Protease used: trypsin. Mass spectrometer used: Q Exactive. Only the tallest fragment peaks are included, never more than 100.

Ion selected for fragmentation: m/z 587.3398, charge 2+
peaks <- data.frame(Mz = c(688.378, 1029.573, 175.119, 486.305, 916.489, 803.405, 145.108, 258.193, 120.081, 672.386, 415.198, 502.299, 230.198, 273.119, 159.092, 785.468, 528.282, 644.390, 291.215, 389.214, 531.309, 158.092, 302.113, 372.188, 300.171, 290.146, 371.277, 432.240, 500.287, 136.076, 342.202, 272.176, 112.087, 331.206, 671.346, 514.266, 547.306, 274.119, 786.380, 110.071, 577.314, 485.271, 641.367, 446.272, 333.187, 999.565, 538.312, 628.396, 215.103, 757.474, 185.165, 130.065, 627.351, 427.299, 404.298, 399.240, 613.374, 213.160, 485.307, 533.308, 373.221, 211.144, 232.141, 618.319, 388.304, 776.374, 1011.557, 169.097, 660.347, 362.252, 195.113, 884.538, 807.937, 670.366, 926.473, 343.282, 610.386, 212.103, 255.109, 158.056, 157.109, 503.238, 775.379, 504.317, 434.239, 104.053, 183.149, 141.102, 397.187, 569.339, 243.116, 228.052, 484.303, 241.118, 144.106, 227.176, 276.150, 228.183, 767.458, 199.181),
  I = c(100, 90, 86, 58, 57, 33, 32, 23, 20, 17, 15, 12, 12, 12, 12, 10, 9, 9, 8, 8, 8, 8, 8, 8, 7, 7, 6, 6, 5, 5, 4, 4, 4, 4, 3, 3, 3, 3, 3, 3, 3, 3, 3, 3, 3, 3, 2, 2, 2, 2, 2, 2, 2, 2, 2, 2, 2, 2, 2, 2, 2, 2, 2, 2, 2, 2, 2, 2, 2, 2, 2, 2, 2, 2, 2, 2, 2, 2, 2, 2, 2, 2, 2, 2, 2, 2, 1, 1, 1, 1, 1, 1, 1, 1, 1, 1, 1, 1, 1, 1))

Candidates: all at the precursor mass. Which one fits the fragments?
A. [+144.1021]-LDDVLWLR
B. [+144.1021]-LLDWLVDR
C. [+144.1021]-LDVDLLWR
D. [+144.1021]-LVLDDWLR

Option: B; peptide: [+144.1021]-LLDWLVDR. Series b and y, matched ions: 5 for A, 14 for B, 5 for C and 4 for D.

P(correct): 99%
Interpreted peaks: 112.087 [R-NH3 immonium]; 145.108 [intact tag]; 157.109 [y1-H2O]; 158.092 [y1-NH3]; 159.092 [W immonium]; 175.119 [y1]; 185.165 [int. LV-CO]; 213.160 [int. LV]; 215.103 [int. VD]; 230.198 [a1]; 258.193 [b1]; 272.176 [int. WL-CO]; 273.119 [y2-NH3]; 274.119 [int. DW-CO]; 290.146 [y2]; 300.171 [int. WL]; 302.113 [int. DW]; 343.282 [a2]; 371.277 [b2]; 372.188 [y3-NH3]; 389.214 [y3]; 399.240 [int. WLV]; 415.198 [int. LDW]; 485.271 [y4-NH3]; 486.305 [b3]; 502.299 [y4]; 514.266 [int. DWLV]; 528.282 [int. LDWL]; 644.390 [a4]; 670.366 [y5-H2O]; 671.346 [y5-NH3]; 672.386 [b4]; 688.378 [y5]; 757.474 [a5]; 767.458 [b5-H2O]; 785.468 [b5]; 786.380 [y6-NH3]; 803.405 [y6]; 884.538 [b6]; 916.489 [y7]; 999.565 [b7]